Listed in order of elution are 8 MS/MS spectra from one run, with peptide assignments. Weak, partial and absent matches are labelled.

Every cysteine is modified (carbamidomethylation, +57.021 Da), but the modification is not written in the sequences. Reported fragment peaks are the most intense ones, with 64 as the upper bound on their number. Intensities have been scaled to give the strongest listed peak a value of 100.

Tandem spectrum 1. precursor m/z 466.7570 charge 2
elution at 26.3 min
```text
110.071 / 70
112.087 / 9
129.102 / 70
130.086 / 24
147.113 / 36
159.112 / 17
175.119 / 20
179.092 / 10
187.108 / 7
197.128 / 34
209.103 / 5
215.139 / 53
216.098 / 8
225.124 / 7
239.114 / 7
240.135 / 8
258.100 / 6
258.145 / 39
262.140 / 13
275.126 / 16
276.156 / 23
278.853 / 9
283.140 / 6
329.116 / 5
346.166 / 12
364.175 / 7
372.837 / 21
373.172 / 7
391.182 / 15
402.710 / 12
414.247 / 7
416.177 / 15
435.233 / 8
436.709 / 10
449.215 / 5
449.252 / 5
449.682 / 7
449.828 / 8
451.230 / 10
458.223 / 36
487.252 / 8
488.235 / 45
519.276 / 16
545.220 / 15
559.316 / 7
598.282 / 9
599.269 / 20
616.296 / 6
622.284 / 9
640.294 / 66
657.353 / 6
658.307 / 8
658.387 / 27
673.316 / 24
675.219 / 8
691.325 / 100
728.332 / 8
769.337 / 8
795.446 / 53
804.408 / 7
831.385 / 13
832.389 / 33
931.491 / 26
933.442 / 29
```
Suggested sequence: HHVNQGLK [0.99]
Modifications: none; Matched intensity: 33%; Peptide ends: one end was not made by the enzyme
Peaks accounted for:
```text
110.071 / 70 <imm H>
112.087 / 9 <unknown>
129.102 / 70 <y1-18>
130.086 / 24 <y1-17>
147.113 / 36 <y1>
159.112 / 17 <unknown>
175.119 / 20 <unknown>
179.092 / 10 <unknown>
187.108 / 7 <unknown>
197.128 / 34 <unknown>
209.103 / 5 <unknown>
215.139 / 53 <unknown>
216.098 / 8 <unknown>
225.124 / 7 <unknown>
239.114 / 7 <unknown>
240.135 / 8 <unknown>
258.100 / 6 <unknown>
258.145 / 39 <unknown>
262.140 / 13 <unknown>
275.126 / 16 <b2>
276.156 / 23 <unknown>
278.853 / 9 <unknown>
283.140 / 6 <unknown>
329.116 / 5 <unknown>
346.166 / 12 <unknown>
364.175 / 7 <unknown>
372.837 / 21 <unknown>
373.172 / 7 <unknown>
391.182 / 15 <unknown>
402.710 / 12 <unknown>
414.247 / 7 <unknown>
416.177 / 15 <unknown>
435.233 / 8 <unknown>
436.709 / 10 <unknown>
449.215 / 5 <unknown>
449.252 / 5 <unknown>
449.682 / 7 <unknown>
449.828 / 8 <unknown>
451.230 / 10 <unknown>
458.223 / 36 <unknown>
487.252 / 8 <unknown>
488.235 / 45 <b4>
519.276 / 16 <unknown>
545.220 / 15 <unknown>
559.316 / 7 <y5>
598.282 / 9 <b5-18>
599.269 / 20 <b5-17>
616.296 / 6 <b5>
622.284 / 9 <unknown>
640.294 / 66 <unknown>
657.353 / 6 <unknown>
658.307 / 8 <unknown>
658.387 / 27 <y6>
673.316 / 24 <b6>
675.219 / 8 <unknown>
691.325 / 100 <unknown>
728.332 / 8 <unknown>
769.337 / 8 <unknown>
795.446 / 53 <y7>
804.408 / 7 <unknown>
831.385 / 13 <unknown>
832.389 / 33 <unknown>
931.491 / 26 <unknown>
933.442 / 29 <unknown>
```

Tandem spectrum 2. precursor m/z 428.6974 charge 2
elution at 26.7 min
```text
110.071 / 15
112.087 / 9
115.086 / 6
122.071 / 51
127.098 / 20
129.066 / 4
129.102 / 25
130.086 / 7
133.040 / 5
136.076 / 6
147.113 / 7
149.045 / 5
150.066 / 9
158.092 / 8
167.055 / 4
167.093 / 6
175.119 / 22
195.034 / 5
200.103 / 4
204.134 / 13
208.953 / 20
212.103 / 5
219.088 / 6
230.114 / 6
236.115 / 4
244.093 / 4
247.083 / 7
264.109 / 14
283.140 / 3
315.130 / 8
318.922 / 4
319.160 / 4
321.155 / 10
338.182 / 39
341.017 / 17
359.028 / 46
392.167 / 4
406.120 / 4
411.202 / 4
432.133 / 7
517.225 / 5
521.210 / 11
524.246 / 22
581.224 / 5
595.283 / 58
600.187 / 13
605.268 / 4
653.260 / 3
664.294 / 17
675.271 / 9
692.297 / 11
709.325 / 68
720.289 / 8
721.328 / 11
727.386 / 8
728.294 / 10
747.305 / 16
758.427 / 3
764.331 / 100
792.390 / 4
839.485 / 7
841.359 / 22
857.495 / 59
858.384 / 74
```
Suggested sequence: unassigned

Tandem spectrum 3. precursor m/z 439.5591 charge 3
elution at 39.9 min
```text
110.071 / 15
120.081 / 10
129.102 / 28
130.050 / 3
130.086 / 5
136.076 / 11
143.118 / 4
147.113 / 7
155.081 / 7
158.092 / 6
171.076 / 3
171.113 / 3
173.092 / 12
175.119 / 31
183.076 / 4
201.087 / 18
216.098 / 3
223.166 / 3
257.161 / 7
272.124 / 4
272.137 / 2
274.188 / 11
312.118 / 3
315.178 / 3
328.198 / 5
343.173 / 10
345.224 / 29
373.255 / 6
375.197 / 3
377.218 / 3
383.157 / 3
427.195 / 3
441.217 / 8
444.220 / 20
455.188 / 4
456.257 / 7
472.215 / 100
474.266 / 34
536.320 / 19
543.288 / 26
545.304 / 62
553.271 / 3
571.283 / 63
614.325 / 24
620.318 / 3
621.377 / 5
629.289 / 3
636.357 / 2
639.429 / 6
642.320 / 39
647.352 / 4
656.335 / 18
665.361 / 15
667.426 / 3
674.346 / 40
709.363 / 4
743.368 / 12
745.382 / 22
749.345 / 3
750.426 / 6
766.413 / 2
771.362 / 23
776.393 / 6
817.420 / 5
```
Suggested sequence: RDAEVAEAEAVR as its M+1 isotope [0.99]
Modifications: none; Matched intensity: 76%
Peaks accounted for:
```text
110.071 / 15 <unknown>
120.081 / 10 <unknown>
129.102 / 28 <unknown>
130.050 / 3 <unknown>
130.086 / 5 <unknown>
136.076 / 11 <unknown>
143.118 / 4 <internal-VA-28>
147.113 / 7 <unknown>
155.081 / 7 <unknown>
158.092 / 6 <y1-17>
171.076 / 3 <unknown>
171.113 / 3 <internal-VA>
173.092 / 12 <internal-AE-28>
175.119 / 31 <y1>
183.076 / 4 <internal-AE-18>
201.087 / 18 <internal-AE>
216.098 / 3 <unknown>
223.166 / 3 <unknown>
257.161 / 7 <y2-17>
272.124 / 4 <internal-AEA>
272.137 / 2 <b2>
274.188 / 11 <y2>
312.118 / 3 <unknown>
315.178 / 3 <a3>
328.198 / 5 <y3-17>
343.173 / 10 <b3>
345.224 / 29 <y3>
373.255 / 6 <unknown>
375.197 / 3 <unknown>
377.218 / 3 <unknown>
383.157 / 3 <unknown>
427.195 / 3 <unknown>
441.217 / 8 <unknown>
444.220 / 20 <a4>
455.188 / 4 <b4-17>
456.257 / 7 <y4-18>
472.215 / 100 <b4>
474.266 / 34 <y4>
536.320 / 19 <unknown>
543.288 / 26 <a5>
545.304 / 62 <y5>
553.271 / 3 <b5-18>
571.283 / 63 <b5>
614.325 / 24 <a6>
620.318 / 3 <unknown>
621.377 / 5 <unknown>
629.289 / 3 <unknown>
636.357 / 2 <unknown>
639.429 / 6 <unknown>
642.320 / 39 <b6>
647.352 / 4 <unknown>
656.335 / 18 <y6-18>
665.361 / 15 <unknown>
667.426 / 3 <unknown>
674.346 / 40 <y6>
709.363 / 4 <unknown>
743.368 / 12 <a7>
745.382 / 22 <y7>
749.345 / 3 <unknown>
750.426 / 6 <unknown>
766.413 / 2 <unknown>
771.362 / 23 <b7>
776.393 / 6 <unknown>
817.420 / 5 <unknown>
```

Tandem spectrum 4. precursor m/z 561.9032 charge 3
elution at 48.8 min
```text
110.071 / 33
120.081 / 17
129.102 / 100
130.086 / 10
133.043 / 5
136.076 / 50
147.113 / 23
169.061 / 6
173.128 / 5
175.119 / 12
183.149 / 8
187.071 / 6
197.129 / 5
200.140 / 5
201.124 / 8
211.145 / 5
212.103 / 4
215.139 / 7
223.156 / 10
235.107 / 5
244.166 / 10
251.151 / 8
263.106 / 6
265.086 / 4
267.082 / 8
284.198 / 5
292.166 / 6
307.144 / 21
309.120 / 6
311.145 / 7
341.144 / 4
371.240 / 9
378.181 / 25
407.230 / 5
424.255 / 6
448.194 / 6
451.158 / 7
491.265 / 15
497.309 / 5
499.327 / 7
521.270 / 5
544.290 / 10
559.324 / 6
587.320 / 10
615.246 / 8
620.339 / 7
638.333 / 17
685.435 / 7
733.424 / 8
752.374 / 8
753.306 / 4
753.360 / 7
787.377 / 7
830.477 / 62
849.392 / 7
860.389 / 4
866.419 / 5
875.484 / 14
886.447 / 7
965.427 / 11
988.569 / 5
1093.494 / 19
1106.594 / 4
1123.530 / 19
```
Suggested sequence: KHGIDDSPDQYYMD [0.70]; alternatively none of these [0.30]
Peaks accounted for:
```text
110.071 / 33 <imm H>
120.081 / 17 <unknown>
129.102 / 100 <unknown>
130.086 / 10 <unknown>
133.043 / 5 <unknown>
136.076 / 50 <imm Y>
147.113 / 23 <unknown>
169.061 / 6 <unknown>
173.128 / 5 <unknown>
175.119 / 12 <unknown>
183.149 / 8 <unknown>
187.071 / 6 <unknown>
197.129 / 5 <unknown>
200.140 / 5 <unknown>
201.124 / 8 <unknown>
211.145 / 5 <unknown>
212.103 / 4 <unknown>
215.139 / 7 <unknown>
223.156 / 10 <unknown>
235.107 / 5 <unknown>
244.166 / 10 <unknown>
251.151 / 8 <unknown>
263.106 / 6 <unknown>
265.086 / 4 <y2>
267.082 / 8 <unknown>
284.198 / 5 <unknown>
292.166 / 6 <unknown>
307.144 / 21 <unknown>
309.120 / 6 <unknown>
311.145 / 7 <unknown>
341.144 / 4 <unknown>
371.240 / 9 <unknown>
378.181 / 25 <unknown>
407.230 / 5 <unknown>
424.255 / 6 <unknown>
448.194 / 6 <unknown>
451.158 / 7 <unknown>
491.265 / 15 <unknown>
497.309 / 5 <unknown>
499.327 / 7 <unknown>
521.270 / 5 <unknown>
544.290 / 10 <unknown>
559.324 / 6 <unknown>
587.320 / 10 <unknown>
615.246 / 8 <unknown>
620.339 / 7 <unknown>
638.333 / 17 <unknown>
685.435 / 7 <unknown>
733.424 / 8 <unknown>
752.374 / 8 <unknown>
753.306 / 4 <unknown>
753.360 / 7 <b7>
787.377 / 7 <unknown>
830.477 / 62 <unknown>
849.392 / 7 <unknown>
860.389 / 4 <unknown>
866.419 / 5 <unknown>
875.484 / 14 <unknown>
886.447 / 7 <unknown>
965.427 / 11 <b9>
988.569 / 5 <unknown>
1093.494 / 19 <b10>
1106.594 / 4 <unknown>
1123.530 / 19 <unknown>
```

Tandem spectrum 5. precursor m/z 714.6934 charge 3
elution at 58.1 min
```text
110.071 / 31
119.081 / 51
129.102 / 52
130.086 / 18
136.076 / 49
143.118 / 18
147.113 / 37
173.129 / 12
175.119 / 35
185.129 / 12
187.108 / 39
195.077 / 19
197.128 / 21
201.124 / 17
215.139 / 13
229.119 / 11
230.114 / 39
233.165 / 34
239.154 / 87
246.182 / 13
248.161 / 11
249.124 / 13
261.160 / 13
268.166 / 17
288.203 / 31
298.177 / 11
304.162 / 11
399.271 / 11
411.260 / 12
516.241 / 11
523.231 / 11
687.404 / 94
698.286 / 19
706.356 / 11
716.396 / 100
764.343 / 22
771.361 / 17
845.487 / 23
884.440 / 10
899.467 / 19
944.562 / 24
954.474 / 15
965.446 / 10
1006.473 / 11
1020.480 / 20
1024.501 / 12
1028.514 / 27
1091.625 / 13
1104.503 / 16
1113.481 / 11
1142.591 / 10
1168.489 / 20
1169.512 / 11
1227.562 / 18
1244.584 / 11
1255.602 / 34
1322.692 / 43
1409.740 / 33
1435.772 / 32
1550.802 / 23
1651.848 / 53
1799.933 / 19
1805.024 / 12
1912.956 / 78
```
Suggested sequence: TQGGFTDLCAGPHIPSTGVVK [0.99]
Modifications: only the fixed ones; Matched intensity: 34%; Peptide ends: one end was not made by the enzyme
Peaks accounted for:
```text
110.071 / 31 <imm H>
119.081 / 51 <unknown>
129.102 / 52 <y1-18>
130.086 / 18 <y1-17>
136.076 / 49 <unknown>
143.118 / 18 <unknown>
147.113 / 37 <y1>
173.129 / 12 <y3^2+>
175.119 / 35 <unknown>
185.129 / 12 <unknown>
187.108 / 39 <unknown>
195.077 / 19 <unknown>
197.128 / 21 <unknown>
201.124 / 17 <unknown>
215.139 / 13 <unknown>
229.119 / 11 <unknown>
230.114 / 39 <b2>
233.165 / 34 <unknown>
239.154 / 87 <unknown>
246.182 / 13 <y2>
248.161 / 11 <unknown>
249.124 / 13 <unknown>
261.160 / 13 <unknown>
268.166 / 17 <unknown>
288.203 / 31 <unknown>
298.177 / 11 <internal-IPS>
304.162 / 11 <unknown>
399.271 / 11 <unknown>
411.260 / 12 <unknown>
516.241 / 11 <unknown>
523.231 / 11 <unknown>
687.404 / 94 <y7>
698.286 / 19 <unknown>
706.356 / 11 <unknown>
716.396 / 100 <unknown>
764.343 / 22 <unknown>
771.361 / 17 <unknown>
845.487 / 23 <unknown>
884.440 / 10 <unknown>
899.467 / 19 <unknown>
944.562 / 24 <unknown>
954.474 / 15 <unknown>
965.446 / 10 <unknown>
1006.473 / 11 <unknown>
1020.480 / 20 <unknown>
1024.501 / 12 <unknown>
1028.514 / 27 <unknown>
1091.625 / 13 <y11>
1104.503 / 16 <unknown>
1113.481 / 11 <unknown>
1142.591 / 10 <unknown>
1168.489 / 20 <unknown>
1169.512 / 11 <unknown>
1227.562 / 18 <unknown>
1244.584 / 11 <unknown>
1255.602 / 34 <unknown>
1322.692 / 43 <y13>
1409.740 / 33 <unknown>
1435.772 / 32 <y14>
1550.802 / 23 <y15>
1651.848 / 53 <y16>
1799.933 / 19 <unknown>
1805.024 / 12 <unknown>
1912.956 / 78 <y19>
```

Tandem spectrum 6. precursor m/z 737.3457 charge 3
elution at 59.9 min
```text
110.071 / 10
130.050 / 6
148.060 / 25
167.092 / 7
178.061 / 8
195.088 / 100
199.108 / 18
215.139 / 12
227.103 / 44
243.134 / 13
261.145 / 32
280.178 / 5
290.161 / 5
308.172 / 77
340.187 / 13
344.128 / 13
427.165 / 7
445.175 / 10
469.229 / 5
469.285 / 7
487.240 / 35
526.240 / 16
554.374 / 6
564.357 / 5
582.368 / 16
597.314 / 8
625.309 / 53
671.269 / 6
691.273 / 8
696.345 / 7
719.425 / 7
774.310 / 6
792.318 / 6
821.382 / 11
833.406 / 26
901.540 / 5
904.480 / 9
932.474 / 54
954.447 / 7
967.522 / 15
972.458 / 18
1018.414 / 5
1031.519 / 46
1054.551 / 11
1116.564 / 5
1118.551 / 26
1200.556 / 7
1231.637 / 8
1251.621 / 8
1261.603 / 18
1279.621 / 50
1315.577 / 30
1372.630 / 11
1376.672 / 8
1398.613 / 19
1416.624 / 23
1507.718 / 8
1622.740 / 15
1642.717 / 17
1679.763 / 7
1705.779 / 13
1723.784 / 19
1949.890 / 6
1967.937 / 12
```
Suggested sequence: GHIPGAYHVPSYPMDTPELE [0.99]
Modifications: none; Matched intensity: 67%; Peptide ends: one end was not made by the enzyme
Peaks accounted for:
```text
110.071 / 10 <imm H>
130.050 / 6 <y1-18>
148.060 / 25 <y1>
167.092 / 7 <a2>
178.061 / 8 <unknown>
195.088 / 100 <b2>
199.108 / 18 <internal-TP>
215.139 / 12 <unknown>
227.103 / 44 <internal-PE>
243.134 / 13 <y2-18>
261.145 / 32 <y2>
280.178 / 5 <a3>
290.161 / 5 <b3-18>
308.172 / 77 <b3>
340.187 / 13 <internal-PEL>
344.128 / 13 <internal-PMD>
427.165 / 7 <unknown>
445.175 / 10 <internal-PMDT>
469.229 / 5 <y4-18>
469.285 / 7 <unknown>
487.240 / 35 <y4>
526.240 / 16 <internal-PGAYH>
554.374 / 6 <unknown>
564.357 / 5 <unknown>
582.368 / 16 <unknown>
597.314 / 8 <unknown>
625.309 / 53 <internal-PGAYHV>
671.269 / 6 <internal-PMDTPE>
691.273 / 8 <internal-PSYPMD>
696.345 / 7 <b7>
719.425 / 7 <unknown>
774.310 / 6 <unknown>
792.318 / 6 <unknown>
821.382 / 11 <unknown>
833.406 / 26 <b8>
901.540 / 5 <unknown>
904.480 / 9 <a9>
932.474 / 54 <b9>
954.447 / 7 <unknown>
967.522 / 15 <unknown>
972.458 / 18 <unknown>
1018.414 / 5 <unknown>
1031.519 / 46 <unknown>
1054.551 / 11 <unknown>
1116.564 / 5 <b11>
1118.551 / 26 <unknown>
1200.556 / 7 <unknown>
1231.637 / 8 <unknown>
1251.621 / 8 <a12>
1261.603 / 18 <b12-18>
1279.621 / 50 <b12>
1315.577 / 30 <unknown>
1372.630 / 11 <unknown>
1376.672 / 8 <b13>
1398.613 / 19 <unknown>
1416.624 / 23 <unknown>
1507.718 / 8 <b14>
1622.740 / 15 <b15>
1642.717 / 17 <unknown>
1679.763 / 7 <unknown>
1705.779 / 13 <b16-18>
1723.784 / 19 <b16>
1949.890 / 6 <b18>
1967.937 / 12 <unknown>
```

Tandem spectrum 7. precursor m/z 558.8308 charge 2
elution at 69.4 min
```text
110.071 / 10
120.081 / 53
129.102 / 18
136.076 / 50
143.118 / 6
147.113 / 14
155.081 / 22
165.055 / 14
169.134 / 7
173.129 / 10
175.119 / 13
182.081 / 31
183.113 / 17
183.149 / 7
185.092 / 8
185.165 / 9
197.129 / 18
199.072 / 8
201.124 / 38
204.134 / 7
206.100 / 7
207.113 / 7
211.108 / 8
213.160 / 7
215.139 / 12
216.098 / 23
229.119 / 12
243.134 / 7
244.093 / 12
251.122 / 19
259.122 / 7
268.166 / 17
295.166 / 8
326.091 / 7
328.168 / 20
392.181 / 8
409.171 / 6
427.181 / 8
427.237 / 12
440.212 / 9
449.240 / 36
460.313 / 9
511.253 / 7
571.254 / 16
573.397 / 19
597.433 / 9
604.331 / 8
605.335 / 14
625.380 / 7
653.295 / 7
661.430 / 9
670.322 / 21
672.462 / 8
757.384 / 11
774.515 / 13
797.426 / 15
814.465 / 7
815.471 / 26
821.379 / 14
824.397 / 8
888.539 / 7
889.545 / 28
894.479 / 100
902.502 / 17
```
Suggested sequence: EVDTVLSLLK [0.85]; alternatively none of these [0.15]
Modifications: none; Matched intensity: 14%; Peptide ends: one end was not made by the enzyme
Peaks accounted for:
```text
110.071 / 10 <unknown>
120.081 / 53 <unknown>
129.102 / 18 <y1-18>
136.076 / 50 <unknown>
143.118 / 6 <unknown>
147.113 / 14 <y1>
155.081 / 22 <unknown>
165.055 / 14 <unknown>
169.134 / 7 <unknown>
173.129 / 10 <unknown>
175.119 / 13 <unknown>
182.081 / 31 <unknown>
183.113 / 17 <unknown>
183.149 / 7 <unknown>
185.092 / 8 <unknown>
185.165 / 9 <unknown>
197.129 / 18 <unknown>
199.072 / 8 <unknown>
201.124 / 38 <a2>
204.134 / 7 <unknown>
206.100 / 7 <unknown>
207.113 / 7 <unknown>
211.108 / 8 <b2-18>
213.160 / 7 <unknown>
215.139 / 12 <unknown>
216.098 / 23 <unknown>
229.119 / 12 <b2>
243.134 / 7 <unknown>
244.093 / 12 <unknown>
251.122 / 19 <unknown>
259.122 / 7 <unknown>
268.166 / 17 <unknown>
295.166 / 8 <unknown>
326.091 / 7 <unknown>
328.168 / 20 <unknown>
392.181 / 8 <unknown>
409.171 / 6 <unknown>
427.181 / 8 <b4-18>
427.237 / 12 <unknown>
440.212 / 9 <unknown>
449.240 / 36 <unknown>
460.313 / 9 <y4>
511.253 / 7 <unknown>
571.254 / 16 <unknown>
573.397 / 19 <y5>
597.433 / 9 <unknown>
604.331 / 8 <unknown>
605.335 / 14 <unknown>
625.380 / 7 <unknown>
653.295 / 7 <unknown>
661.430 / 9 <unknown>
670.322 / 21 <unknown>
672.462 / 8 <y6>
757.384 / 11 <unknown>
774.515 / 13 <unknown>
797.426 / 15 <unknown>
814.465 / 7 <unknown>
815.471 / 26 <unknown>
821.379 / 14 <unknown>
824.397 / 8 <unknown>
888.539 / 7 <y8>
889.545 / 28 <unknown>
894.479 / 100 <unknown>
902.502 / 17 <unknown>
```

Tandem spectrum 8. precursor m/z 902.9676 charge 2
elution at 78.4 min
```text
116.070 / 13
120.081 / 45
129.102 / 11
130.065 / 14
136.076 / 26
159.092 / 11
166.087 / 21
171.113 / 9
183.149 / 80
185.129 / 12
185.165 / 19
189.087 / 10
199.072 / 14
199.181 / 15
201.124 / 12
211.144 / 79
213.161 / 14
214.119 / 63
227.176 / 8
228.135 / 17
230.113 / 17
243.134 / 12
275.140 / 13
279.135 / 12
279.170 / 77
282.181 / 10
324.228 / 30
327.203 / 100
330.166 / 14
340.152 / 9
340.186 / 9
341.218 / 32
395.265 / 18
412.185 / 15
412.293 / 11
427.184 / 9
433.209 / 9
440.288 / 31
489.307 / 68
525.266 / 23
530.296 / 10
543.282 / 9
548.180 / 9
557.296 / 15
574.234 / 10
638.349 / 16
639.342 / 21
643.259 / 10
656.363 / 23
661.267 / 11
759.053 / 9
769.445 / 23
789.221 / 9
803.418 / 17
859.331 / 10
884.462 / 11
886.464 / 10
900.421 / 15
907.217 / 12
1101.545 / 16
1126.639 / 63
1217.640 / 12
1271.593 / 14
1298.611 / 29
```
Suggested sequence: VNLISEIDESSEPILF [0.99]
Modifications: none; Matched intensity: 42%; Peptide ends: one end was not made by the enzyme
Peaks accounted for:
```text
116.070 / 13 <unknown>
120.081 / 45 <imm F>
129.102 / 11 <unknown>
130.065 / 14 <unknown>
136.076 / 26 <unknown>
159.092 / 11 <unknown>
166.087 / 21 <y1>
171.113 / 9 <unknown>
183.149 / 80 <unknown>
185.129 / 12 <unknown>
185.165 / 19 <unknown>
189.087 / 10 <unknown>
199.072 / 14 <unknown>
199.181 / 15 <unknown>
201.124 / 12 <unknown>
211.144 / 79 <unknown>
213.161 / 14 <unknown>
214.119 / 63 <b2>
227.176 / 8 <unknown>
228.135 / 17 <unknown>
230.113 / 17 <unknown>
243.134 / 12 <unknown>
275.140 / 13 <unknown>
279.135 / 12 <unknown>
279.170 / 77 <y2>
282.181 / 10 <unknown>
324.228 / 30 <internal-PIL>
327.203 / 100 <b3>
330.166 / 14 <internal-ISE>
340.152 / 9 <unknown>
340.186 / 9 <internal-EPI>
341.218 / 32 <internal-NLI>
395.265 / 18 <unknown>
412.185 / 15 <unknown>
412.293 / 11 <a4>
427.184 / 9 <unknown>
433.209 / 9 <unknown>
440.288 / 31 <b4>
489.307 / 68 <y4>
525.266 / 23 <unknown>
530.296 / 10 <unknown>
543.282 / 9 <unknown>
548.180 / 9 <unknown>
557.296 / 15 <unknown>
574.234 / 10 <unknown>
638.349 / 16 <b6-18>
639.342 / 21 <unknown>
643.259 / 10 <unknown>
656.363 / 23 <b6>
661.267 / 11 <unknown>
759.053 / 9 <unknown>
769.445 / 23 <b7>
789.221 / 9 <unknown>
803.418 / 17 <unknown>
859.331 / 10 <unknown>
884.462 / 11 <unknown>
886.464 / 10 <unknown>
900.421 / 15 <unknown>
907.217 / 12 <unknown>
1101.545 / 16 <unknown>
1126.639 / 63 <unknown>
1217.640 / 12 <unknown>
1271.593 / 14 <unknown>
1298.611 / 29 <b12-18>
```

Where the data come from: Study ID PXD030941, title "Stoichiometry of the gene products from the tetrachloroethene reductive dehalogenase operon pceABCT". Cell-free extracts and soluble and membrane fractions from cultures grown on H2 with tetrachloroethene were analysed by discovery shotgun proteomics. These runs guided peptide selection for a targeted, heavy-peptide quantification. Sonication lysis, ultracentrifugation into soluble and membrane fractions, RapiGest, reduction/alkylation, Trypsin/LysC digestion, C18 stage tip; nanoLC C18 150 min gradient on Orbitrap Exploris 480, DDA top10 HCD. Proteins were subjected to digestion with trypsin. Data acquired on Orbitrap Exploris 480.